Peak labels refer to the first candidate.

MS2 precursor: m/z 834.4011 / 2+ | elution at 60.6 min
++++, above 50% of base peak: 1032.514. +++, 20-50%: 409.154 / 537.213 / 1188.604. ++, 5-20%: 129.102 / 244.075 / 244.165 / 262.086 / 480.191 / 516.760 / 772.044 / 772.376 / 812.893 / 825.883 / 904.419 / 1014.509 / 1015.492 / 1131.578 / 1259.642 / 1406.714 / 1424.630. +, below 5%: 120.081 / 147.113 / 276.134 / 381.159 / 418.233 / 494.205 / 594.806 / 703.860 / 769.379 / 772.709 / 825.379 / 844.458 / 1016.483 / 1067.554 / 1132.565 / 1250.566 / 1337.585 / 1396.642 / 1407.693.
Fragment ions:
imm F 120.081
y1-H2O 129.102
y1 147.113
b2-H2O 244.075
y2 244.165
b2 262.086
int. FAG 276.134
a3 381.159
b3 409.154
y4 418.233
b4 480.191
y9(2+) 516.760
b5 537.213
y11(2+) 594.806
y13(2+) 703.860
y14(2+) 769.379
prec-NH3(2+) 825.883
y9-H2O 1014.509
y9-NH3 1015.492
y9 1032.514
y10 1131.578
y11 1188.604
b11 1250.566
y12 1259.642
a13 1396.642
y13 1406.714
b13 1424.630
ID: [Carbamyl]-SMFAGVPTMRESSPK
Estimated confidence: 0.99
PTMs: carbamylation on the N-terminus
Monoisotopic mass: 1666.7807 Da
Precursor mass error: +4.2 ppm
Explained intensity: 84%
Protein: Surfeit locus protein 4 (SURF4, O15260)
Residues: 140-154
Organism: Homo sapiens

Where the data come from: The sample was obtained from Homo sapiens. Recorded for this sample: strain: U2OS; treatment: hydroxyurea; time: 24 h; extract: His10-SUMO-2 conjugate purification (denaturing). The proteins were cleaved with trypsin. The data were collected using HCD fragmentation.